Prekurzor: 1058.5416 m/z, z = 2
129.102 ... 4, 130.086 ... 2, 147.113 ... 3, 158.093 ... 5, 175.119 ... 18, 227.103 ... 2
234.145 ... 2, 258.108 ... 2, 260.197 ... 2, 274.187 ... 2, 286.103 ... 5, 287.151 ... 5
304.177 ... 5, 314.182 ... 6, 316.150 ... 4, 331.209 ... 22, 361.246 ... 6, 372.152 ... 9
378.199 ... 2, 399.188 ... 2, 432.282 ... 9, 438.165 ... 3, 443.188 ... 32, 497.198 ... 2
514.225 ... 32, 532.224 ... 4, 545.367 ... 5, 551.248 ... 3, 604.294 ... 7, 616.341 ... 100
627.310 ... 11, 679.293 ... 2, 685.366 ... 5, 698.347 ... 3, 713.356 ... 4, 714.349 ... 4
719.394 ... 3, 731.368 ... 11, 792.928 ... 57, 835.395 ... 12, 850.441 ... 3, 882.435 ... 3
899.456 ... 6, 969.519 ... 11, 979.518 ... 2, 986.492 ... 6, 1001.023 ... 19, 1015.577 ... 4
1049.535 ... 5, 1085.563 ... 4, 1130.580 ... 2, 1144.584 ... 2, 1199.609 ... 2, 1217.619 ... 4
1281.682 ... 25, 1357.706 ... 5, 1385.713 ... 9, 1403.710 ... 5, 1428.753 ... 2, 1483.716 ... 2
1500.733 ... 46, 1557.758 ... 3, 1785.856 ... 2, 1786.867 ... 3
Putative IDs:
* DTSLDFRPVVSPAN[+0.9840]GVEGVR [near certain]
Modifications: deamidation on N14
Calculated mass: 2115.0596 Da
Source protein: RING finger protein 214 (RNF214, Q8ND24)
Observed mass: 2115.069 Da
Residues whose order the peaks leave open: T2-L4, P8-V9, P12-A13, V16-E17
Annotated peaks: 175.12 is y1 +R; 274.19 is y2 +V; 331.21 is y3 +G; 616.34 is y6 +GVE; 731.37 is y7 +N[+0.9840]; 899.46 is y9 +PA; 986.49 is y10 +S; 1085.56 is y11 +V; 1281.68 is y13 +PV; 719.39 is y14^2+ +R; 792.93 is y15^2+ +F; 850.44 is y16^2+ +D; 1001.02 is y19^2+ +TSL; 532.22 is b5; 679.29 is b6 +F; 835.40 is b7 +R; 1130.58 is b10 +PVV; 1217.62 is b11 +S; 1385.71 is b13 +PA; 1500.73 is b14 +N[+0.9840]; 1557.76 is b15 +G; 1785.86 is b17 +VE; 158.09 is y1-NH3; 314.18 is y3-NH3; 713.36 is y7-H2O; 882.44 is y9-NH3; 286.10 is b3-H2O; 399.19 is b4-H2O; 1199.61 is b11-H2O; 1483.72 is b14-NH3; 1357.71 is a13; 1049.54 is prec-H2O^2+; 304.18 is internal-FR; 316.15 is internal-SLD; 1786.87 is b17 iso1

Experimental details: organism=Homo sapiens. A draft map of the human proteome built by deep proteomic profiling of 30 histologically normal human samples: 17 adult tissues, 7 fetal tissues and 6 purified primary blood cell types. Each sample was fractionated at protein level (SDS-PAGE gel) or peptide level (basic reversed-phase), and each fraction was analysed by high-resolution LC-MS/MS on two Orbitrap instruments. Conditions of this sample: clinical group: histologically normal; time: fetal; material: brain; extract: basic reversed-phase peptide fractionation; method: basic reversed-phase fractionation, LTQ Orbitrap Elite; fraction: 06. The peptides result from digestion with trypsin. Acquired with HCD fragmentation.